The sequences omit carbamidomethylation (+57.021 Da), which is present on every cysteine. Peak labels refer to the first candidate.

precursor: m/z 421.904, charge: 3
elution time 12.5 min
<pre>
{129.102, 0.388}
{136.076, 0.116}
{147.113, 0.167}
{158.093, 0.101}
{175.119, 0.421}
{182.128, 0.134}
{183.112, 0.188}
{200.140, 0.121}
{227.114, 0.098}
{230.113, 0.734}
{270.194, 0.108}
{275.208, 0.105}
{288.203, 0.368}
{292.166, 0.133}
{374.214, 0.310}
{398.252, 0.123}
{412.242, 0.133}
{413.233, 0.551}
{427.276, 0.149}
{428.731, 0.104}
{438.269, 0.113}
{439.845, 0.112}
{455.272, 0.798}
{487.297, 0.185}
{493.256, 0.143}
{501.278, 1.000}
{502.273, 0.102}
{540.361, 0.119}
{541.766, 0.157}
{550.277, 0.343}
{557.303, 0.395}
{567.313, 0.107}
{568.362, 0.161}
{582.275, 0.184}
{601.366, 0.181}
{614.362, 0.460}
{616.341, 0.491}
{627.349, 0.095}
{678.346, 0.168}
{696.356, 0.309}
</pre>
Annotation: 147.11 is y1 +K, 275.21 is y2 +K, 438.27 is y3 +Y, 567.31 is y4 +E, 696.36 is y5 +E, 270.19 is b2 +RI, 398.25 is b3 +Q, 455.27 is b4 +G, 568.36 is b5 +I, 129.10 is y1-H2O, 678.35 is y5-H2O, 427.28 is a4, 540.36 is a5, 136.08 is Imm-Y
ID: RIQGIEEYKK
Reliability: 99%
Modifications: none
Elemental formula: C56H94N16O17
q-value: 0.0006
Source protein: Cytoplasmic dynein 1 light intermediate chain 1 (Dync1li1, Q8R1Q8)
Location: 86-95
Organism: Mus musculus

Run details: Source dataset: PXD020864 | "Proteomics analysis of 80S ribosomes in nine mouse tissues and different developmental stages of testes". This one is from Mus musculus. Conditions of this sample: material: brain; time: adult; extract: 80S ribosome (monosome) proteins. Proteins were cut into peptides with trypsin. Instrument = Orbitrap Fusion Lumos; fragmentation = HCD.